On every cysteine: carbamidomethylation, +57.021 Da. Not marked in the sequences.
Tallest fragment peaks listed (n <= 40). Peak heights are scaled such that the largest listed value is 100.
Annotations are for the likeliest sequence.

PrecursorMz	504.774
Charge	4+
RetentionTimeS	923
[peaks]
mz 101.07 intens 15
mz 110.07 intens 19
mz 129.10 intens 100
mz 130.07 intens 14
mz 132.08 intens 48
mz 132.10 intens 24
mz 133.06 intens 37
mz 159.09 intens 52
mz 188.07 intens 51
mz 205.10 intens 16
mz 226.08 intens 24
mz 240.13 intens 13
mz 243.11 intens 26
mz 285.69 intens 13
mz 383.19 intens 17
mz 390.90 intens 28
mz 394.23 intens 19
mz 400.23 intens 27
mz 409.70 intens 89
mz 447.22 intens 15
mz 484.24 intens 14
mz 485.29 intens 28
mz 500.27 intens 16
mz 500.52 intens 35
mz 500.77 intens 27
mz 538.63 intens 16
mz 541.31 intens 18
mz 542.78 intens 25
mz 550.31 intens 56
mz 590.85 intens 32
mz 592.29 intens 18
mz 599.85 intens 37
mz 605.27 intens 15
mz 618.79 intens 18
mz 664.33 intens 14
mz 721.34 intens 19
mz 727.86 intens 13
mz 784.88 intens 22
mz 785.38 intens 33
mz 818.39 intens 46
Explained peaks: 133.06 is y1, 592.29 is y5, 721.34 is y6, 818.39 is y7, 409.70 is y7²⁺, 485.29 is b4, 550.31 is b10²⁺, 599.85 is b11²⁺, 400.23 is b11³⁺, 541.31 is b10-H2O²⁺, 590.85 is b11-H2O²⁺, 500.27 is p-H2O⁴⁺, 500.52 is p-NH3⁴⁺, 484.24 is int PEEK, 101.07 is Imm-Q, 500.77 is p-NH3⁴⁺ iso1
Proposed peptide: ERAKISQGTKVPEEKTTN
Confidence: 90%
Mods: none; Chemical formula: C84H146N26O31; Calculated monoisotopic mass: 2015.0647 Da; Explained intensity: 45%; Bond coverage: 6 of 17; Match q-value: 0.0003; Protein: Protein kinase C beta type (PRKCB, P05771); Species: Homo sapiens; Measured neutral mass: 2015.067 Da; Specificity: one end was not made by the enzyme; Residues whose order the peaks leave open: E1-K4, I5-K10, E14-T17

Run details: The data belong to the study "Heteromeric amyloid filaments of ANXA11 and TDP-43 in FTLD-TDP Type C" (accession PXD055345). The sample was obtained from Homo sapiens. Sample details: material: prefrontal cortex, sarkosyl-insoluble filament extract; clinical group: FTLD-TDP type C; extract: sarkosyl-insoluble, chymotrypsin digest; fraction: 1. Protein cleavage by chymotrypsin. The mass spectrometer used was Q Exactive Plus, with HCD as the fragmentation method.